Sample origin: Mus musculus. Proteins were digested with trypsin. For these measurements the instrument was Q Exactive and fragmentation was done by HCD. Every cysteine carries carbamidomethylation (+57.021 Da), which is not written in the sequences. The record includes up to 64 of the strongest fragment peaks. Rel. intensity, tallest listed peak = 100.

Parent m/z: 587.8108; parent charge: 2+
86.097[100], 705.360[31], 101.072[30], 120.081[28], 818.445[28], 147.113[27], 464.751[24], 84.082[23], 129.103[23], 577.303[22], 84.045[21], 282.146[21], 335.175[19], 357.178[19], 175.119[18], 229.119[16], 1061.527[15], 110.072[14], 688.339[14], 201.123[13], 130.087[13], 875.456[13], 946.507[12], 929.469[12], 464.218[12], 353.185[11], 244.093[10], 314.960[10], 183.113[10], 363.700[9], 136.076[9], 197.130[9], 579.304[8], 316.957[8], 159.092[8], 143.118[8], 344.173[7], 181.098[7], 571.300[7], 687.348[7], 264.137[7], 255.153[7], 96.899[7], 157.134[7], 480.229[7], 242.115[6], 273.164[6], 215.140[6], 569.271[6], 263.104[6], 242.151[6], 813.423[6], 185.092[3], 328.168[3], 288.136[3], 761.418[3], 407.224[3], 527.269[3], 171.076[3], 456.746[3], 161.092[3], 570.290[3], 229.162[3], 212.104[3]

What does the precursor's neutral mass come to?
That works out to 1173.607 Da: (m/z − 1.00728) × 2.

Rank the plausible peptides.
- LDQLQLEGMK - firm

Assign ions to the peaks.
84.045 immonium E-H2O, 84.082 immonium K-NH3, 86.097 immonium L/I, 101.072 immonium Q, 129.103 y(1)-H2O, 130.087 y(1)-NH3, 147.113 y(1), 201.123 a(2), 229.119 b(2), 242.151 QL internal, 244.093 DQ internal, 335.175 y(3), 353.185 y(6)^2, 357.178 b(3), 464.218 y(4), 464.751 y(8)-H2O^2, 577.303 y(5), 579.304 parent-NH3^2, 687.348 y(6)-H2O, 688.339 y(6)-NH3, 705.360 y(6), 818.445 y(7), 946.507 y(8), 1061.527 y(9)

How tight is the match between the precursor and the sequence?
The calculated value is m/z 587.8105, and the resulting error is +0.6 ppm.